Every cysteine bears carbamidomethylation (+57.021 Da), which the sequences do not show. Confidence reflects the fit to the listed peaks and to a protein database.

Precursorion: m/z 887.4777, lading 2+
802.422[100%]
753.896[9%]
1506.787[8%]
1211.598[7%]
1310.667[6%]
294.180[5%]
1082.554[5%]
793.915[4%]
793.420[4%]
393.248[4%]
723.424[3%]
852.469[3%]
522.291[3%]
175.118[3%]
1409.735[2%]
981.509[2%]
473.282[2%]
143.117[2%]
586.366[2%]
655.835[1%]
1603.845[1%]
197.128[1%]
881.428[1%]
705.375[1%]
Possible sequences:
- GIPPVVETEEHLNAIR (99%)
Molecular formula: C78H128N22O25 | Theoretical neutral mass: 1772.9421 Da | Precursor mass error: -0.7 ppm | Share of listed intensity explained: 99% | Cleavages seen: 12 of 15 | Observed mass: 1772.941 Da | Residues the ladder does not order: G1-I2, N13-I15
Fragment ions:
143.117 a2
175.118 y1
197.128 internal PV
294.180 internal PPV
393.248 internal PPVV
473.282 y4
522.291 internal PPVVE
586.366 y5
655.835 y11^2+
705.375 y12^2+
723.424 y6
753.896 y13^2+
793.420 y14-18^2+
793.915 y14-17^2+
802.422 y14^2+
852.469 y7
981.509 y8
1082.554 y9
1211.598 y10
1310.667 y11
1409.735 y12
1506.787 y13
1603.845 y14

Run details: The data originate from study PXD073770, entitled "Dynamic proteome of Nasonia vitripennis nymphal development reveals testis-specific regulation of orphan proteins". Sample species: Nasonia vitripennis. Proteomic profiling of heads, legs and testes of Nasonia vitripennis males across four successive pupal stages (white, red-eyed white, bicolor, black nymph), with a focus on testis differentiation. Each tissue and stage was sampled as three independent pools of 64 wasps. Cleaved with trypsin. Tandem mass spectra were obtained on Q Exactive HF.